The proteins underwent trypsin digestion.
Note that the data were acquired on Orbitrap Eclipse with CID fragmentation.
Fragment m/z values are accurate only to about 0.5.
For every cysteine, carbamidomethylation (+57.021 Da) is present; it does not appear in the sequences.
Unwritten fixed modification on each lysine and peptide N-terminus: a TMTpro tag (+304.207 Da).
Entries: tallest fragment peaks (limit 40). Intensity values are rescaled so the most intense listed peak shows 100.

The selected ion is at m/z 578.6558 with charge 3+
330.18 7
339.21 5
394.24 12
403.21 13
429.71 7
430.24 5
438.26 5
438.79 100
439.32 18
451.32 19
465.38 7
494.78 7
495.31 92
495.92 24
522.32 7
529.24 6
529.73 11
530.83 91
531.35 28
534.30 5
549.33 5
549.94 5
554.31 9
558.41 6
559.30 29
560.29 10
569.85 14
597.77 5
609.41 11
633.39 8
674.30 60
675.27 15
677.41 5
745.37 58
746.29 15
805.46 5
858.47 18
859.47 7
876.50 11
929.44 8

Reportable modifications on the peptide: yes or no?
Nope.

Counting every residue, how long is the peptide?
13 residues long.

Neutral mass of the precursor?
Subtract 1.00728 from the m/z and multiply the result by 3: 1732.946 Da.

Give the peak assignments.
y4 at 559.30, y5 +D at 674.30, y6 +A at 745.37, y7 +L at 858.47, y8 +A at 929.44, y8++ at 465.38, y9++ +Q at 529.73, b4 at 677.41, b5 +Q at 805.46, b5++ at 403.21, b6 +A at 876.50, b6++ at 438.79, b7++ +L at 495.31, b8++ +A at 530.83, b3-H2O at 558.41, y4 isotope at 560.29, y5 isotope at 675.27, y6 isotope at 746.29

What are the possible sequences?
ATVTQALADPTWR
ID confidence: very strong

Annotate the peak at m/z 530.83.
m/z 530.83, ion b8++, the first 8 residues (ATVTQALA), charge 2+.

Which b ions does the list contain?
b4, b5, b6, b7 and b8.

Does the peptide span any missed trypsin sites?
No, none.

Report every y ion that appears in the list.
y4, y5, y6, y7, y8 and y9.